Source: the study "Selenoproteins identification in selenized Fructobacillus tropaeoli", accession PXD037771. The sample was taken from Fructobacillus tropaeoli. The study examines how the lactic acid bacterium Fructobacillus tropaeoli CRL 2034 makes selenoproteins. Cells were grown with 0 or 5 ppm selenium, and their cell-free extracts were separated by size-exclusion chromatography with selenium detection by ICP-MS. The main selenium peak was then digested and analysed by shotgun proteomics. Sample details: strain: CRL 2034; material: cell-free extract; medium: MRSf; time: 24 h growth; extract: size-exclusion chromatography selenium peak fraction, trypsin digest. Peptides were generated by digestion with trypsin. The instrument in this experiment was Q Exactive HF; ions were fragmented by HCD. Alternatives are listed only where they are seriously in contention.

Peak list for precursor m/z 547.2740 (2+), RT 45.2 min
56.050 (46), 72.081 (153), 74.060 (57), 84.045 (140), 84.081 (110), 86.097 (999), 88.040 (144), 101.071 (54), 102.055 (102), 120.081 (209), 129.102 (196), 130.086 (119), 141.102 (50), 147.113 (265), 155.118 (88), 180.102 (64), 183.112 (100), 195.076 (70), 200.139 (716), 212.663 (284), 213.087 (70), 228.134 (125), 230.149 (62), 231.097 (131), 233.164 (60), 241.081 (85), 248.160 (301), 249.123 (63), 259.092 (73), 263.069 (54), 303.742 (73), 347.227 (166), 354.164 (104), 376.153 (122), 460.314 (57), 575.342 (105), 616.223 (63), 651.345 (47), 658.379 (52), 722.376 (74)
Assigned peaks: 72.081 Imm-V, 74.060 Imm-T, 84.045 Imm-E-H2O, 84.081 Imm-K-NH3, 86.097 Imm-L/I, 88.040 Imm-D, 102.055 a1, 129.102 y1-H2O, 130.086 y1-NH3, 147.113 y1, 230.149 y2-H2O, 231.097 a2, 241.081 b2-H2O, 248.160 y2, 259.092 b2, 263.069 internal-M(ox)D, 347.227 y3, 354.164 b3-H2O, 376.153 internal-LM(ox)D, 460.314 y4, 575.342 y5, 616.223 b5-H2O, 658.379 y6-CH4SO, 722.376 y6
Sequence: EELM(ox)DIVTK
Confidence: almost certain
Modifications: oxidation on M4 | Molecular formula: C46H80N10O18S | Mass error: -3.5 ppm | Cleavages seen: 7 of 8 | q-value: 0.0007 | Stretches of unproven order: none